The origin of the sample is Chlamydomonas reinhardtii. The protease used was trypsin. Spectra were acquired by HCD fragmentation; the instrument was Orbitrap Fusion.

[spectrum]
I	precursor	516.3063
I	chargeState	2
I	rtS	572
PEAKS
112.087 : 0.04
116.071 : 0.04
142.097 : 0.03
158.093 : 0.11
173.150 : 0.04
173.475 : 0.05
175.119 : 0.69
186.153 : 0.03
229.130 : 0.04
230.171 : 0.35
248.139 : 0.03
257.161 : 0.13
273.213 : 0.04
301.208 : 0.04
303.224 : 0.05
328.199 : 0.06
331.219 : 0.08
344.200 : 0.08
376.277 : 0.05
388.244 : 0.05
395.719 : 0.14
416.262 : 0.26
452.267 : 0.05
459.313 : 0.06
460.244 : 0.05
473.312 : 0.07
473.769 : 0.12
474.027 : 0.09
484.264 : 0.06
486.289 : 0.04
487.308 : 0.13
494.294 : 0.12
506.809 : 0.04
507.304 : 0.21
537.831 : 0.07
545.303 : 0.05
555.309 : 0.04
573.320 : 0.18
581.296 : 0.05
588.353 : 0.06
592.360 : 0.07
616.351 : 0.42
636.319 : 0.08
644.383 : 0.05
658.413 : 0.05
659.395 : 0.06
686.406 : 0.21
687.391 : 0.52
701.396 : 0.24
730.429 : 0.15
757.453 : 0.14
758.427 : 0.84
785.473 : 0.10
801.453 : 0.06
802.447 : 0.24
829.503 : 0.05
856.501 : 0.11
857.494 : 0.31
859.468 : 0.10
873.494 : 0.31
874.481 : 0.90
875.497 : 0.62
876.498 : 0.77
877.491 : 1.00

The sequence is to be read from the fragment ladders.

The neutral mass of the precursor (m/z 516.3063, 2+) is 1030.598 Da.

With water plus a proton (19.018) as the starting point, the y ladder from the C-terminus reads:
y1 175.119: +156.101 = R
y ion 416.262: +241.143 = a gap that may be L/I + Q (this step gives no order)
y ion 545.303: +129.041 = E
y ion 701.396: +156.093 = a gap that may be R, or G + V (this step gives no order)
What remains between the final y ion and the whole peptide (MH+)? 330.21 = T with the terminal +229.16

For the b series, read from the N-terminus and start from a proton (1.007):
b1 331.219: +330.212 = T with the terminal +229.16
b2 388.244: +57.025 = G
b3 487.308: +99.064 = V
b4 616.351: +129.043 = E
b5 687.391: +71.040 = A
b6 758.427: +71.036 = A
b7 857.494: +99.067 = V
Remaining mass between the last b ion and MH+ - H2O: 156.10 = R

Peptide matched to the spectrum: [TMT6plex]-TGVEAAVR, computed mass 1030.597 Da.

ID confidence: almost certain, 99%
Assigned peaks:
112.087 imm(R-NH3)
158.093 y1-NH3
175.119 y1
230.171 tag ion
257.161 y2-NH3
303.224 a1
328.199 y3-NH3
331.219 b1
388.244 b2
416.262 y4
459.313 a3
487.308 b3
507.304 precursor-H2O^2+
545.303 y5
588.353 a4
616.351 b4
659.395 a5
687.391 b5
701.396 y7
730.429 a6
758.427 b6
829.503 a7
857.494 b7